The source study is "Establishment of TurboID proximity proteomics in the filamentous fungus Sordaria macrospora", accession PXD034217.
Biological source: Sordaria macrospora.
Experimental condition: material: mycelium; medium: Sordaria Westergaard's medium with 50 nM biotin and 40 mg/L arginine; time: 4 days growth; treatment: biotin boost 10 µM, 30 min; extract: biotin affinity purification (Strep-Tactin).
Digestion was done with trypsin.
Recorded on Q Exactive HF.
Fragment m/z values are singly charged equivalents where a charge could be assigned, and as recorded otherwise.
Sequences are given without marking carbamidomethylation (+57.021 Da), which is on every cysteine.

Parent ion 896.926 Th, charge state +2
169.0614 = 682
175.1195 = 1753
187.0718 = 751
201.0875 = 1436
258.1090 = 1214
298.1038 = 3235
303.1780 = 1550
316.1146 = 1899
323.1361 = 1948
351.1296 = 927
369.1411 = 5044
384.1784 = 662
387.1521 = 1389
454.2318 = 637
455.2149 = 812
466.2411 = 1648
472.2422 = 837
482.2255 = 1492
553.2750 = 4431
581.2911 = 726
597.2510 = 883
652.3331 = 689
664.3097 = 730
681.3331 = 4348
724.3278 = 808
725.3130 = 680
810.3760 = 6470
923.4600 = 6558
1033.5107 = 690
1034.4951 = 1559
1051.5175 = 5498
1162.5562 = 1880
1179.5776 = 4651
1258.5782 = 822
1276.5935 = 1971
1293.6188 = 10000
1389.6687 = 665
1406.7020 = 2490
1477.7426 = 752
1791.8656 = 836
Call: EGEALNQQLEQSYQR
Estimated probability: 0.99
Close rivals: nothing close
Modifications: none; Elemental formula: C74H117N23O29; Monoisotopic mass: 1791.8388 Da; Explained intensity: 91%; Organism: Sordaria macrospora
Peak annotations: y1 (175.1195) | y2 (303.1780) | y3 (466.2411) | y4 (553.2750) | y5 (681.3331) | y6 (810.3760) | y7 (923.4600) | y8 (1051.5175) | y9 (1179.5776) | y10 (1293.6188) | y11 (1406.7020) | y12 (1477.7426) | b2 (187.0718) | b3 (316.1146) | b4 (387.1521) | y5-NH3 (664.3097) | y8-H2O (1033.5107) | y8-NH3 (1034.4951) | y9-NH3 (1162.5562) | y9-H2O²⁺ (581.2911) | y10-NH3 (1276.5935) | y11-NH3 (1389.6687) | b2-H2O (169.0614) | b3-H2O (298.1038) | b4-H2O (369.1411) | b5-H2O (482.2255) | b6-NH3 (597.2510) | b7-H2O (724.3278) | b7-NH3 (725.3130) | int. EA (201.0875) | int. EQ (258.1090)